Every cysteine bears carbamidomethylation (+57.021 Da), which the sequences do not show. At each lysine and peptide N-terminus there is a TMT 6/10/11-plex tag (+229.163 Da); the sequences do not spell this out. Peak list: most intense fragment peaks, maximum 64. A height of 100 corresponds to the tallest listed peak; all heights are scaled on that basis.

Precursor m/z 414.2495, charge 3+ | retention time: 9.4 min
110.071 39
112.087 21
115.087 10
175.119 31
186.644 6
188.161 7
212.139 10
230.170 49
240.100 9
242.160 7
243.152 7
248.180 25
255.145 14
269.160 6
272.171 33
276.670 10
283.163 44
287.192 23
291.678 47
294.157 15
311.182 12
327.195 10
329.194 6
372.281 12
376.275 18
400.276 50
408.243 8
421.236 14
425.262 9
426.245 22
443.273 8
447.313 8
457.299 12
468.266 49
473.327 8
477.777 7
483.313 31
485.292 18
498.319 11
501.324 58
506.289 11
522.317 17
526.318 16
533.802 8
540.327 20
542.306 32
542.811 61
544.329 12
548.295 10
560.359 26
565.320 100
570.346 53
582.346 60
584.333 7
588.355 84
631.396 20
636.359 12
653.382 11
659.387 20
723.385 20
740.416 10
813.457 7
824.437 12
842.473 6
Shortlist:
1. TPPGADPK | highly likely
Chemical formula: C50[13C]8H95N11[15N]2O16 | Calculated monoisotopic mass: 1239.7229 Da | Matched intensity: 26% | Bond coverage: 5 of 7 | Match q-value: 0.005 | Protein's organism: Homo sapiens | Order taken from the database: T1-P2, P3-G4
What each peak is:
y1 376.275
y2 473.327
y3 588.355
y4 659.387
y6 813.457
b4 582.346
b5 653.382
y3-H2O 570.346
a2 400.276
precursor-H2O³⁺ 408.243
tag ion 230.170

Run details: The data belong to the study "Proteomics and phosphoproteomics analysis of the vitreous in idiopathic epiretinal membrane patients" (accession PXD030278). The biological material was derived from Homo sapiens. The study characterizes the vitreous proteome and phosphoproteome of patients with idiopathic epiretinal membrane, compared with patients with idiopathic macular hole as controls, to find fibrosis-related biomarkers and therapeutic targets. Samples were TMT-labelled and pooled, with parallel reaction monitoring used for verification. Recorded for this sample: material: vitreous humor. Proteins were digested with trypsin. Peptides were fragmented with HCD and the spectra were recorded on Orbitrap Exploris 480.